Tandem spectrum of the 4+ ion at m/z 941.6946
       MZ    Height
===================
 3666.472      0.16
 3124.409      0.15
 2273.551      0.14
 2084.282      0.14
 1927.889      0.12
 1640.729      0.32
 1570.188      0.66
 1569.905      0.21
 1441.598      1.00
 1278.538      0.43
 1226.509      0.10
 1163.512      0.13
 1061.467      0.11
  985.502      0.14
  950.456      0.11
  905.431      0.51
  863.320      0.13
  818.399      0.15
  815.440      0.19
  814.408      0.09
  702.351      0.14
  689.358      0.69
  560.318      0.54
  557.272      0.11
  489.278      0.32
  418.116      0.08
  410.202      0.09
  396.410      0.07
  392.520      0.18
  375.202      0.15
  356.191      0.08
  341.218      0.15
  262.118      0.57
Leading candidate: FNLQAQLTSLQMDYDNLQAKYDEESEEASNLR (confidence 90%)
Chemical formula: C160H247N43O60S
Calculated monoisotopic mass: 3762.7319 Da
Precursor error: +4.6 ppm
Bond coverage: 13 of 31
Observed mass: 3762.749 Da
Order not fixed by the main ion series: F1-N2, Q4-Q6, T8-Q18, A19-K20, S29-R32
Peak labels: y4 at 489.278; y5 at 560.318; y6 at 689.358; y7 at 818.399; y8 at 905.431; y10 at 1163.512; y11 at 1278.538; y12 at 1441.598; y14 at 1640.729; b2 at 262.118; b3 at 375.202; b6 at 702.351; b7 at 815.440; b5-NH3 at 557.272; b9-H2O at 985.502; int(NLQ) at 356.191

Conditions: Sample species: Schistosoma mansoni. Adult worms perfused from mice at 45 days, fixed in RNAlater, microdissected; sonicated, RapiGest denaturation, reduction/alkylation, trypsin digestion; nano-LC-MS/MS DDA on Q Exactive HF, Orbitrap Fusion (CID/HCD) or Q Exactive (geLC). The sample: material: esophageal fragment; time: adult, 45 days after mouse infection. Proteins were digested with trypsin.